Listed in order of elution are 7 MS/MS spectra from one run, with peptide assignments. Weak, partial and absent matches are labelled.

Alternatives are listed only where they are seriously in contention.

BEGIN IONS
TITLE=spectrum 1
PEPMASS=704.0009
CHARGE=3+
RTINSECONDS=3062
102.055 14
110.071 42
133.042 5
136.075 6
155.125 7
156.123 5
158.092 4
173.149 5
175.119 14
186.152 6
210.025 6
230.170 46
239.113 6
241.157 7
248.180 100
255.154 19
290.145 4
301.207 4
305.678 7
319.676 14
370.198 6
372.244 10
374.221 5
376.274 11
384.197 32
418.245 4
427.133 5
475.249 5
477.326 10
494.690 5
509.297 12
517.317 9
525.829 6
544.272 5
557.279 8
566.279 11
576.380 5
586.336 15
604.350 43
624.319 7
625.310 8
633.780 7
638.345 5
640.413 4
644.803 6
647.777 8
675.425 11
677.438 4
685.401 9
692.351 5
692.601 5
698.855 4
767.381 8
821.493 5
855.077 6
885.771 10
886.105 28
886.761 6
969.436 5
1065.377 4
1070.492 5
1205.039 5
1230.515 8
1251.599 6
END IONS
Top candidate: [TMT6plex]-AAHEEIC[Carbamidomethyl]TTNEGVMYR (0.99)
Labelled peaks: E immonium at 102.055; H immonium at 110.071; C(cam) immonium at 133.042; Y immonium at 136.075; y1-NH3 at 158.092; y1 at 175.119; tag ion at 230.170; b3 2+ at 255.154; b1 at 301.207; b4 2+ at 319.676; b2 at 372.244; b5 2+ at 384.197; b3 at 509.297; y5 at 625.310; b4 at 638.345; b5 at 767.381; y8 at 969.436; y9 at 1070.492; y10 at 1230.515

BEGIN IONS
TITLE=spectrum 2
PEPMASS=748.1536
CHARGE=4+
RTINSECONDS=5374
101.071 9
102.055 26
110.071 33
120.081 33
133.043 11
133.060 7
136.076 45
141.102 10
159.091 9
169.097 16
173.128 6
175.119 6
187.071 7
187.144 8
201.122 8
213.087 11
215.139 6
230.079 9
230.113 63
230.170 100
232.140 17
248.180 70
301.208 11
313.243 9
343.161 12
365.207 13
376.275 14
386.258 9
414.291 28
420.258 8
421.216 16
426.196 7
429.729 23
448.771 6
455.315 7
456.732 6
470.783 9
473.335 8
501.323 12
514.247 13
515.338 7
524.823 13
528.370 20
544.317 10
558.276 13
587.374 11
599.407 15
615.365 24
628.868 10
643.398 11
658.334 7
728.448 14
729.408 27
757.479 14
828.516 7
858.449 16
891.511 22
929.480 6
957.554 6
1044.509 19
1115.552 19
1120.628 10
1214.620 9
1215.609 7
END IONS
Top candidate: [TMT6plex]-AISNNEADAVTLDGGLVYEAGLK[TMT6plex]PN (0.99)
Labelled peaks: E immonium at 102.055; y1 at 133.060; Y immonium at 136.076; y2-NH3 at 213.087; int. DGG at 230.079; y2 at 230.113; tag ion at 230.170; b1 at 301.208; int. LDGG at 343.161; b2 at 414.291; b3 at 501.323; int. GLK[TMT6plex] at 528.370; y3 at 587.374; int. AGLK[TMT6plex] at 599.407; b4 at 615.365; b5 at 729.408; y5 at 757.479; y6 at 828.516; b6 at 858.449; b7 at 929.480; y7 at 957.554; b8 at 1044.509; b9 at 1115.552; y8 at 1120.628; b10 at 1214.620

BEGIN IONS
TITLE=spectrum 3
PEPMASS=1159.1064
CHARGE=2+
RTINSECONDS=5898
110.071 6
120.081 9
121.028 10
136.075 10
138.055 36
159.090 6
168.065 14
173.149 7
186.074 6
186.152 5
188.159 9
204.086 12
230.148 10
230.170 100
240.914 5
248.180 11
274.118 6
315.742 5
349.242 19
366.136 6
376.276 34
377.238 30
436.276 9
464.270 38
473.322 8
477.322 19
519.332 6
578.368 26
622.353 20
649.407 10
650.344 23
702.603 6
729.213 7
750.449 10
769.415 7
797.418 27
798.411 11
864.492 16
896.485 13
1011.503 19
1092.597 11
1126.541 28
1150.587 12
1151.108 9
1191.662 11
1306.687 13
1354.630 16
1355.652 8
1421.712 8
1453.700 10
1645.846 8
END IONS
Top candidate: [TMT6plex]-FSWFVDDVEVNTATTK[TMT6plex] (0.99)
Labelled peaks: F immonium at 120.081; W immonium at 159.090; tag ion at 230.170; int. SW at 274.118; a1 at 349.242; y1 at 376.276; b1 at 377.238; a2 at 436.276; b2 at 464.270; y2 at 477.322; y3 at 578.368; a3 at 622.353; y4 at 649.407; b3 at 650.344; y5 at 750.449; a4 at 769.415; b4 at 797.418; y6 at 864.492; b5 at 896.485; b6 at 1011.503; y8 at 1092.597; b7 at 1126.541; precursor-NH3 2+ at 1150.587; y9 at 1191.662; y10 at 1306.687; b9 at 1354.630; y11 at 1421.712; b10 at 1453.700

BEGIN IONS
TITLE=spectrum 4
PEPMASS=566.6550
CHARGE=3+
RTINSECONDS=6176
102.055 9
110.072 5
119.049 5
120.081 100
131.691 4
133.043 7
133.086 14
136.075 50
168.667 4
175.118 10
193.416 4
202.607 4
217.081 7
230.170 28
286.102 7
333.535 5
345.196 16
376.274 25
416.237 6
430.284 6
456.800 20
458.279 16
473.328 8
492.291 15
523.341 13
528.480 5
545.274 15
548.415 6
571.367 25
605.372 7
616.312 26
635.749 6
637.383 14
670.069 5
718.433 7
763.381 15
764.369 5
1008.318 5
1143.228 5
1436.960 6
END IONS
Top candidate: [TMT6plex]-DLLFTDSAIGFLR selected as M+1 (0.99)
Labelled peaks: F immonium at 120.081; y1 at 175.118; tag ion at 230.170; b1 at 345.196; a2 at 430.284; b2 at 458.279; y4 at 492.291; b3 at 571.367; y5 at 605.372; b4 at 718.433

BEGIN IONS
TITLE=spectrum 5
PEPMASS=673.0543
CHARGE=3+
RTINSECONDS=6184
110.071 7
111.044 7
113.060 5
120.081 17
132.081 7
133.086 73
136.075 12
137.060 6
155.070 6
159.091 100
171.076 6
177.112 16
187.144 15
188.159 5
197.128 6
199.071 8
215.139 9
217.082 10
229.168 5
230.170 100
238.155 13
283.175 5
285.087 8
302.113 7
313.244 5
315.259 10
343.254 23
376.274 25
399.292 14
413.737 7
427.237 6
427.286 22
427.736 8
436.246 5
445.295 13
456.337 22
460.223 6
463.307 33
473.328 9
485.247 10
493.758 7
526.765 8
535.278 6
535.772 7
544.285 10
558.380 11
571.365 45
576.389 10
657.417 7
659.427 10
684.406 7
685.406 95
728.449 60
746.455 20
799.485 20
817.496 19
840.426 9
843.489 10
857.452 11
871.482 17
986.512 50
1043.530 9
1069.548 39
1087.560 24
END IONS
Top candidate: [TMT6plex]-LLDNWDTLAST[Dehydrated]LSK[TMT6plex] (0.55); else [TMT6plex]-LLDNWDTLASTLS[Dehydrated]K[TMT6plex] (0.20); else [TMT6plex]-LLDNWDTLAS[Dehydrated]TLSK[TMT6plex] (0.10)
Labelled peaks (top candidate): W immonium at 159.091; int. ST[Dehydrated] at 171.076; int. TL-CO at 187.144; int. T[Dehydrated]L at 197.128; int. DT-H2O at 199.071; int. TL at 215.139; int. DT at 217.082; tag ion at 230.170; int. WD at 302.113; a1 at 315.259; b1 at 343.254; y1 at 376.274; y2-H2O at 445.295; b2 at 456.337; y2 at 463.307; y3-H2O at 558.380; b3 at 571.365; y3 at 576.389; y4 at 659.427; b4 at 685.406; y5-H2O at 728.449; y5 at 746.455; y6-H2O at 799.485; y6 at 817.496; a5 at 843.489; b5 at 871.482; b6 at 986.512; b7-H2O at 1069.548; b7 at 1087.560

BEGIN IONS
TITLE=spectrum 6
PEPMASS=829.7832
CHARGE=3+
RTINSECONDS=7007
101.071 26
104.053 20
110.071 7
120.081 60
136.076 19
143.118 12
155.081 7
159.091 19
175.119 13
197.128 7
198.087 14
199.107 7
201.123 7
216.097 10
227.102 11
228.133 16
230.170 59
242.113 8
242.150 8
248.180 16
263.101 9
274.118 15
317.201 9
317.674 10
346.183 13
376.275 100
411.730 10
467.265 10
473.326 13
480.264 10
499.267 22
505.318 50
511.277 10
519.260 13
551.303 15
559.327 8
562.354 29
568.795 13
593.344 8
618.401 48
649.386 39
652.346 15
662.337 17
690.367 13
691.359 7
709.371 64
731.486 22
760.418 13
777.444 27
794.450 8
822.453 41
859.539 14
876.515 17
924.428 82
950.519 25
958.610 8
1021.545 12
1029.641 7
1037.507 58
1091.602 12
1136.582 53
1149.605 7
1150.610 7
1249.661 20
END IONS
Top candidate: [TMT6plex]-PGDYFDLVLFGSAVQSWK[TMT6plex] (0.99)
Labelled peaks: Q immonium at 101.071; F immonium at 120.081; Y immonium at 136.076; W immonium at 159.091; int. QS-H2O at 198.087; int. QS at 216.097; int. VQ at 228.133; tag ion at 230.170; int. FD at 263.101; int. SW at 274.118; y1 at 376.275; b3 at 499.267; y2 at 562.354; y3 at 649.386; b4 at 662.337; y4-NH3 at 760.418; y4 at 777.444; y5 at 876.515; b6 at 924.428; b7 at 1037.507; y8 at 1091.602; b8 at 1136.582; b9 at 1249.661

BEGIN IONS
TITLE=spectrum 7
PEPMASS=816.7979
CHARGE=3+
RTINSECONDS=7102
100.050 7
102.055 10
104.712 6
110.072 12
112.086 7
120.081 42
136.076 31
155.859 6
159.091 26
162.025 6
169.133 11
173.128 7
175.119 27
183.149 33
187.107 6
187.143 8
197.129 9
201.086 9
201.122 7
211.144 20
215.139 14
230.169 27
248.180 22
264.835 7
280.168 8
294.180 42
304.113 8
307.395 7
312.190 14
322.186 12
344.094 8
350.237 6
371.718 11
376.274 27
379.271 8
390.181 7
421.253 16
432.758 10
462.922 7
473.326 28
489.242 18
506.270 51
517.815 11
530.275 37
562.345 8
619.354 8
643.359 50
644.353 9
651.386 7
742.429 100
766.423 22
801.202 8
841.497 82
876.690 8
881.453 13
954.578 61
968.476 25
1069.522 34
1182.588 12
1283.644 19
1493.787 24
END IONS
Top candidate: unassigned

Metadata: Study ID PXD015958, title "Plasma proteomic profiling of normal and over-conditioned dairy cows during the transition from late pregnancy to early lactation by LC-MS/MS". The biological material was derived from Bos taurus. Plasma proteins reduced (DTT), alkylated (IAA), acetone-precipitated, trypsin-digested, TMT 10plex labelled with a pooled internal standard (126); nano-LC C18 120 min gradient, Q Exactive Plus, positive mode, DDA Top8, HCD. Conditions of this sample: strain: Holstein; material: blood plasma. Protein digestion was performed with trypsin. Instrument = Q Exactive Plus.